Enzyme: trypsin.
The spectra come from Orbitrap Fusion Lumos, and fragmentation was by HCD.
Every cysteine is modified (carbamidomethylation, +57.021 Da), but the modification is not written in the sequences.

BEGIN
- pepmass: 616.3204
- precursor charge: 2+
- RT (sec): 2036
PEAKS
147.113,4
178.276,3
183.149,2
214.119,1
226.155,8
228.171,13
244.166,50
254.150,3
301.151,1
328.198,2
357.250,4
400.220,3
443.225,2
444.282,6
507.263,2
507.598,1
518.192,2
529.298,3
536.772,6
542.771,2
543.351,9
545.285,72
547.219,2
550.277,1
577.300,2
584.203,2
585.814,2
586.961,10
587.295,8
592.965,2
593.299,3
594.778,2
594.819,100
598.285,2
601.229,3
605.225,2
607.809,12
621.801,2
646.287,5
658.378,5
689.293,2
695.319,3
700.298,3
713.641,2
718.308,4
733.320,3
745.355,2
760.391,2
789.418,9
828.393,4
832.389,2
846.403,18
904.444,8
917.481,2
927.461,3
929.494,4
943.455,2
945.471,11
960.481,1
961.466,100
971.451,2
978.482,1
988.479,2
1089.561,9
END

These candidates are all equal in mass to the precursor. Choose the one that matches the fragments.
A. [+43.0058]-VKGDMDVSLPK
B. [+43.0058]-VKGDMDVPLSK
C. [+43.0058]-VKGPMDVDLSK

Final answer: A, [+43.0058]-VKGDMDVSLPK. How many b and y ions does each candidate match? 15 for A, 12 for B and 6 for C.

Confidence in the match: 85%
Peaks accounted for:
961.466: y9
545.285: y10(2+)
244.166: y2
607.809: parent-17(2+)
543.351: y5
789.418: y7
1089.561: y10
904.444: y8
226.155: y2-18
444.282: y4
536.772: y10-17(2+)
658.378: y6
357.250: y3
147.113: y1
254.150: b2-17
689.293: b6
943.455: y9-18
988.479: b9
971.451: b9-17
443.225: b4
328.198: b3
960.481: a9
301.151: internal-KGD